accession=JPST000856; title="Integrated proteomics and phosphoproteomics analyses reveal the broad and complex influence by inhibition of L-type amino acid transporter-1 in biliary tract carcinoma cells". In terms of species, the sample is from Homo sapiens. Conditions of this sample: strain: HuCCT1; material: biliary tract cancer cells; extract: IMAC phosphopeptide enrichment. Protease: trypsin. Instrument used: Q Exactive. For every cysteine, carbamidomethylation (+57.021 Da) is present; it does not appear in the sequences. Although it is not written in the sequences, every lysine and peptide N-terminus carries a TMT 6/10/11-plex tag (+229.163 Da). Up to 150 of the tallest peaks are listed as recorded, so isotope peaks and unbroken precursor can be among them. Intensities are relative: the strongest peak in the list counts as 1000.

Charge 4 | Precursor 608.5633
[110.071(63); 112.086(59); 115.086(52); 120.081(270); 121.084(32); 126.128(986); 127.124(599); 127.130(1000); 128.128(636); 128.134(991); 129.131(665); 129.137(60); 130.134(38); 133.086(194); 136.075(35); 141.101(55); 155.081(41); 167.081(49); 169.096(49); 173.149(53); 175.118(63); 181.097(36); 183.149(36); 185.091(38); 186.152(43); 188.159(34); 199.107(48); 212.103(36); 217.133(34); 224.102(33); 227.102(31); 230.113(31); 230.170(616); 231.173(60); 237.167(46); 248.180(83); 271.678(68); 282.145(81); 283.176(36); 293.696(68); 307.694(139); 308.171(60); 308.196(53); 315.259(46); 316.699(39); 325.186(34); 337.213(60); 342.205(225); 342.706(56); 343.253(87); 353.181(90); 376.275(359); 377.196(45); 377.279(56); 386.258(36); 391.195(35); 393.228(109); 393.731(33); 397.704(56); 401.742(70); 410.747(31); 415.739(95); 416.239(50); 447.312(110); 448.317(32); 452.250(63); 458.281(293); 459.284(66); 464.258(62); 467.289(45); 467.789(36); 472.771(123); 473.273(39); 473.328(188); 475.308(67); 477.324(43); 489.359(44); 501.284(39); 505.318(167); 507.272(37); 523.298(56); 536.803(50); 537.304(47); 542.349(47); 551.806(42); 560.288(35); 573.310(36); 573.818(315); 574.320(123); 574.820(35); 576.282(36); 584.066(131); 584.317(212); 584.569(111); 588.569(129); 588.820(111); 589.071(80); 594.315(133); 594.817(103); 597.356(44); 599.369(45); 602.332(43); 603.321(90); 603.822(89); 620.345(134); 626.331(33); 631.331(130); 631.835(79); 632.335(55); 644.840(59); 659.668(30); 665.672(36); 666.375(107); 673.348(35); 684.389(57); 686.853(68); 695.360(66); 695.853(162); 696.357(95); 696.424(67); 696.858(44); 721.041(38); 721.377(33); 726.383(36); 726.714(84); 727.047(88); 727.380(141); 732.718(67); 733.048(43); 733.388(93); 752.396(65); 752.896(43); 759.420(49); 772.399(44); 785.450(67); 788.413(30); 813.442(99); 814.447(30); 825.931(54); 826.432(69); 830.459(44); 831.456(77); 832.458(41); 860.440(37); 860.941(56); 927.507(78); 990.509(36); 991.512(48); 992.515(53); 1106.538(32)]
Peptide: LDRS[Phospho]FLEDTTPARDEK
Est. probability: 99%
Chemical formula: C96[13C]8H170N25[15N]2O37P | Calculated mass: 2430.2198 Da | Share of listed intensity explained: 69% | Protein: Rab-like protein 6 (RABL6, Q3YEC7) | Location: 399-414
Marked peaks:
- immonium R-NH3, 112.086
- immonium F, 120.081
- immonium F iso1, 121.084
- reporter, 126.128
- reporter, 127.124
- reporter, 127.130
- reporter, 128.128
- reporter, 128.134
- reporter, 129.131
- reporter, 129.137
- reporter, 130.134
- internal-PA-CO, 141.101
- internal-PA, 169.096
- internal-TP-H2O, 181.097
- internal-TP, 199.107
- intact tag, 230.170
- intact tag iso1, 231.173
- b3++, 307.694
- b3++ iso1, 308.196
- a1, 315.259
- b4-H3PO4++, 342.205
- b4-H3PO4++ iso1, 342.706
- b1, 343.253
- y1, 376.275
- y1 iso1, 377.279
- b4++, 391.195
- b5-H3PO4++, 415.739
- b5-H3PO4++ iso1, 416.239
- b2, 458.281
- b2 iso1, 459.284
- y6-NH3++, 464.258
- y6++, 472.771
- y6++ iso1, 473.273
- y2, 505.318
- y7++, 523.298
- b7-H3PO4++, 536.803
- b7-H3PO4++ iso1, 537.304
- y8++, 573.818
- y8++ iso1, 574.320
- y8++ iso2, 574.820
- prec-H3PO4++++, 584.066
- prec-H3PO4++++ iso1, 584.317
- prec-H3PO4++++ iso2, 584.569
- b8-H3PO4++, 594.315
- b8-H3PO4++ iso1, 594.817
- b3-NH3, 597.356
- y3-H2O, 602.332
- y3-NH3, 603.321
- y3, 620.345
- y9++, 631.331
- y9++ iso1, 631.835
- y9++ iso2, 632.335
- b9-H3PO4++, 644.840
- y10-H2O++, 686.853
- b10-H3PO4++, 695.360
- y10++, 695.853
- y10++ iso1, 696.357
- y10++ iso2, 696.858
- y11++, 752.396
- y11++ iso1, 752.896
- y4-NH3, 759.420
- y12++, 825.931
- y12++ iso1, 826.432
- y13-H3PO4++, 860.440
- y13-H3PO4++ iso1, 860.941
- y6-NH3, 927.507